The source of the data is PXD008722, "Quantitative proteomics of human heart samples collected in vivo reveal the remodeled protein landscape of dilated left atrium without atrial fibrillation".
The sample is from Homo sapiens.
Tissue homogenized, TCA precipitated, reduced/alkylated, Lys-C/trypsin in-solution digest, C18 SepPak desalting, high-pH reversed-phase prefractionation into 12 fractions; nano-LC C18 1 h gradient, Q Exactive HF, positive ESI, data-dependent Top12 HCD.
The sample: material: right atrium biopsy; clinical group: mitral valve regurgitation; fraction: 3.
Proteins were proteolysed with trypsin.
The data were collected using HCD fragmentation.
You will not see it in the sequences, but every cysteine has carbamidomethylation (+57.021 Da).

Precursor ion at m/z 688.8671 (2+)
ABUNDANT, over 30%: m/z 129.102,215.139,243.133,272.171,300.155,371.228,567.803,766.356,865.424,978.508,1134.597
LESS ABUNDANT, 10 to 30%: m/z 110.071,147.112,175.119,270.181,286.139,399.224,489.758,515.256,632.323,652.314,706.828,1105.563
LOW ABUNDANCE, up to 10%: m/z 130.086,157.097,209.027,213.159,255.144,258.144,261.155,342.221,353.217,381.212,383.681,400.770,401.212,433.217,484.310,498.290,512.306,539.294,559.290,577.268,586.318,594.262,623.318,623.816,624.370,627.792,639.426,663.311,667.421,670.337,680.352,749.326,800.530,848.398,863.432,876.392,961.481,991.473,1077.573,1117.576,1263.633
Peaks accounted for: 110.071 immonium H, 129.102 int. GV-CO, 157.097 int. GV, 175.119 y1, 213.159 int. VL, 215.139 a2, 243.133 b2, 255.144 y2-NH3, 270.181 int. GVL, 272.171 y2, 286.139 int. EGV, 300.155 b3, 371.228 a4, 381.212 b4-H2O, 383.681 y6^2, 399.224 b4, 401.212 y3, 433.217 y7^2, 484.310 a5, 489.758 y8^2, 512.306 b5, 515.256 y4, 539.294 y9^2, 559.290 y10-NH3^2, 567.803 y10^2, 623.318 y11-H2O^2, 623.816 y11-NH3^2, 632.323 y11^2, 652.314 y5, 680.352 precursor-NH3^2, 749.326 y6-NH3, 766.356 y6, 848.398 y7-NH3, 865.424 y7, 961.481 y8-NH3, 978.508 y8, 1077.573 y9, 1105.563 b10, 1117.576 y10-NH3, 1134.597 y10, 1263.633 y11
Candidate: LEGVLVNHNEPR - 99%
Molecular formula: C59H97N19O19 | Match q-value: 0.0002 | Protein: Myopalladin (MYPN, Q86TC9) | Residues whose order the peaks leave open: none